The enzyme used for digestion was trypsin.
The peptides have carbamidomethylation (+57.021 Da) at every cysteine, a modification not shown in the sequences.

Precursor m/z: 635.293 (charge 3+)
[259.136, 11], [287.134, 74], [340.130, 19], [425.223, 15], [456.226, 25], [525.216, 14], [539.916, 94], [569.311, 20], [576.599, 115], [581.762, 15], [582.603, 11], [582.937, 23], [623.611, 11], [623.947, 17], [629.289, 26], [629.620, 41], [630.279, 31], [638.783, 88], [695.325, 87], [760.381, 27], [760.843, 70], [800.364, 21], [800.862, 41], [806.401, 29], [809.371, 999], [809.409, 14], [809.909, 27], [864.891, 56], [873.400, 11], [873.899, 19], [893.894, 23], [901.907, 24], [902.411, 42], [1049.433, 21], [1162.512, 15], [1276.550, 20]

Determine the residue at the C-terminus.
Lysine, symbol K.

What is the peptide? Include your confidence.
TGQPMINLY(+79.97)TDRETGK, 99%

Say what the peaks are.
y13^2+	809.37
y13^3+	539.92
y10^2+	638.78
y11^2+	695.33
b3	287.13
y12^2+	760.84
y14-NH3^2+	864.89
y15^2+ isotope	902.41
prec-NH3^3+	629.62
y13-NH3^2+	800.86
y7	806.40
prec-H2O^3+	629.29
PMIN internal	456.23
y15^2+	901.91
y14^3+ isotope	582.94
y8	1049.43
y13-H2O^2+	800.36
PMINL internal	569.31
y10	1276.55
y14^2+ isotope	873.90
y9^2+	581.76
y9	1162.51
y8^2+	525.22
a3	259.14
y14^3+	582.60
y14^2+	873.40